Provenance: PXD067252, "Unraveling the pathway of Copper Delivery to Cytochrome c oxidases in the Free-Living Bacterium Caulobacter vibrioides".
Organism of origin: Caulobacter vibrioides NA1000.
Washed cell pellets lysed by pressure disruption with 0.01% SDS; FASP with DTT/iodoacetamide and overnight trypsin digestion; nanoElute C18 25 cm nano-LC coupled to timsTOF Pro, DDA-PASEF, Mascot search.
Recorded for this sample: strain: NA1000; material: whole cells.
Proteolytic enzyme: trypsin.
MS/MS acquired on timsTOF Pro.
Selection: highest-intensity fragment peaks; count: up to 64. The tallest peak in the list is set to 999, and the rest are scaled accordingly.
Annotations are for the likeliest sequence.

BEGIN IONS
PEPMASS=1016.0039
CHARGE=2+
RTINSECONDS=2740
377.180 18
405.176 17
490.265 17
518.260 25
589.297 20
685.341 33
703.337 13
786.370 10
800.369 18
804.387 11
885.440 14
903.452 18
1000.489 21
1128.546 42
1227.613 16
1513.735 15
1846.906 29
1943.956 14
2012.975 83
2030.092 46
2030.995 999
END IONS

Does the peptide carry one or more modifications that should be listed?
Modifications to report: none.

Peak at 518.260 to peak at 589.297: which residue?
Difference 71.037, in line with alanine (A) (residue mass 71.037).

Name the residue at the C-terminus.
R (arginine).

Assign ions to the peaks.
685.34 y5
800.37 y6
1000.49 y8
1128.55 y10
1227.61 y11
1513.74 y14
1846.91 y17
1943.96 y18
405.18 b4
518.26 b5
589.30 b6
703.34 b7
804.39 b8
903.45 b9
786.37 b8-H2O
885.44 b9-H2O
377.18 a4
490.27 a5
2031.00 p

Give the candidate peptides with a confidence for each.
SPGYIANTVGASIDHELMR (almost certain)

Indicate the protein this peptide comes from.
Beta-barrel porin type 2 (CCNA_00162, A0A0H3C3X1), residues 330 to 348.

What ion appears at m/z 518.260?
m/z 518.260 represents b5, namely the first 5 residues (SPGYI), charge 1+.